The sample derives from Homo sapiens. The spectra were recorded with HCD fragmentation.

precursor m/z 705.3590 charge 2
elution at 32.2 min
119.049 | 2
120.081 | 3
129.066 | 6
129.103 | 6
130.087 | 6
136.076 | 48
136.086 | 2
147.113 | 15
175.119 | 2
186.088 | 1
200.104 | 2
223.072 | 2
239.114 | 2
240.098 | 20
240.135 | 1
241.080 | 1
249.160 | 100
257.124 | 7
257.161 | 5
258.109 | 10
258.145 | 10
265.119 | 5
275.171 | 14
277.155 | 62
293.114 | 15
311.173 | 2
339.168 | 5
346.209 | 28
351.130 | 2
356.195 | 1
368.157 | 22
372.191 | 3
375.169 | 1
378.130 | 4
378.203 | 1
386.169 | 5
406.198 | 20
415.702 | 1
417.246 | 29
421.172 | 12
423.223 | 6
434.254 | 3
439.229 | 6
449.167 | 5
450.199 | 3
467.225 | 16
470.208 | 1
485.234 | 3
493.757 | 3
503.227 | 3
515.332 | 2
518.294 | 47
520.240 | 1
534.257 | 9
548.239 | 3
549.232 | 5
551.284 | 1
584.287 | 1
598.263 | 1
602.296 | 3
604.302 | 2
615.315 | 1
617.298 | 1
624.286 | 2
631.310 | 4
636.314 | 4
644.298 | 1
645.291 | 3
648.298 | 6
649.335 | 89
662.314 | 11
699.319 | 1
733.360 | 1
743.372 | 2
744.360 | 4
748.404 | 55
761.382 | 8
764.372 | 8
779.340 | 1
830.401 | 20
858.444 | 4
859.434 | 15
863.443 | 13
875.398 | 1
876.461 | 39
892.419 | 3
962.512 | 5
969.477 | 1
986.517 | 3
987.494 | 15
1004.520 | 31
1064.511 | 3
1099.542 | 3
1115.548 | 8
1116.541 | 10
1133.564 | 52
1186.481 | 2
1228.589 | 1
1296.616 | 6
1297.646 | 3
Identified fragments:
- 249.16: a2+
- 649.34: y6+
- 277.16: b2+
- 748.40: y7+
- 1133.56: y10+
- 136.08: imm. Y
- 518.29: y5+
- 876.46: y8+
- 1004.52: y9+
- 417.25: y4+
- 346.21: y3+
- 368.16: internal EQQ-H2O
- 240.10: internal EQ-H2O
- 406.20: b3+
- 293.11: internal YE
- 147.11: y1+
- 987.49: y9-NH3+
- 859.43: y8-NH3+
- 275.17: y2+
- 421.17: internal YEQ
- 662.31: b5+
- 258.15: y2-NH3+
- 1116.54: y10-NH3+
- 258.11: internal EQ
- 534.26: b4+
- 1115.55: y10-H2O+
- 761.38: b6+
- 257.12: internal QQ
- 129.10: y1-H2O+
- 130.09: y1-NH3+
- 1296.62: y11+
- 386.17: internal EQQ
- 257.16: y2-H2O+
- 265.12: internal YE-CO
- 549.23: internal YEQQ
- 744.36: b6-NH3+
- 858.44: y8-H2O+
- 493.76: y9-H2O++
- 645.29: b5-NH3+
- 892.42: b7+
- 485.23: internal EQQV
- 986.52: y9-H2O+
- 1064.51: b9+
- 372.19: internal TAAQ
- 200.10: internal AQ
- 743.37: b6-H2O+
- 375.17: internal MTAA
- 378.20: a3+
- 356.20: internal QQV
- 644.30: b5-H2O+
- 875.40: b7-NH3+
Call: IYEQQVMTAAQK (0.99)
PTMs: none
Formula: C61H100N16O20S
Precursor mass error: +1.0 ppm
Matched intensity: 84%
Protein: Biotinidase (BTD, P43251)
Protein positions: 92-103
Protein's organism: Homo sapiens
Precursor neutral mass: 1408.703 Da